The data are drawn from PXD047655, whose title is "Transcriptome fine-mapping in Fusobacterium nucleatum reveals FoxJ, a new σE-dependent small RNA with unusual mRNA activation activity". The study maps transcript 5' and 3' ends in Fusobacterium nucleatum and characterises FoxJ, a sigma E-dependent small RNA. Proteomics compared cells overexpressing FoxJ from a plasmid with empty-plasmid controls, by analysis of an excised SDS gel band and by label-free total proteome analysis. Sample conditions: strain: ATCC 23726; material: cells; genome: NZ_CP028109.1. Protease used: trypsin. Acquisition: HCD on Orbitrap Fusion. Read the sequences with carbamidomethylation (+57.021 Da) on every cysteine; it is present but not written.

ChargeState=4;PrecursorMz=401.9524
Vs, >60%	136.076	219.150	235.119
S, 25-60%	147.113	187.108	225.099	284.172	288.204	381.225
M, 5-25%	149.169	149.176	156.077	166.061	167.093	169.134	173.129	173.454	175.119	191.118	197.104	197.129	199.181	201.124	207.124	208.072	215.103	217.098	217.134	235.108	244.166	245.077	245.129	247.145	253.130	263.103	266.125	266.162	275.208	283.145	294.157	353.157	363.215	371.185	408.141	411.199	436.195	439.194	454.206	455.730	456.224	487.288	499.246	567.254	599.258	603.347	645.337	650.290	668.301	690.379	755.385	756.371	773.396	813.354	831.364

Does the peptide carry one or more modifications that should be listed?
No, none.

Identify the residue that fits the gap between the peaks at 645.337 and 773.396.
The gap equals 128.059 and corresponds to glutamine (Q), which has a residue mass of 128.059.

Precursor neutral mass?
1603.780 Da, where the mass equals 4 times (m/z − 1.00728).

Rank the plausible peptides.
FVFDVSHQTYPHK
Estimated probability: 0.99
Competing matches: none

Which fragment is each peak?
147.113: y1, 284.172: y2, 381.225: y3, 191.118: y3++, 645.337: y5, 773.396: y6, 455.730: y7++, 499.246: y8++, 247.145: b2, 266.162: y2-H2O, 363.215: y3-H2O, 755.385: y6-H2O, 756.371: y6-NH3, 219.150: a2, 353.157: int. SHQ, 439.194: int. DVSH, 454.206: int. SHQT, 136.076: immonium Y

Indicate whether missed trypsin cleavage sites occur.
Count: 0.

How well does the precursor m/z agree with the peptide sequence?
Since the calculated m/z is 401.9519, the error works out to +1.3 ppm.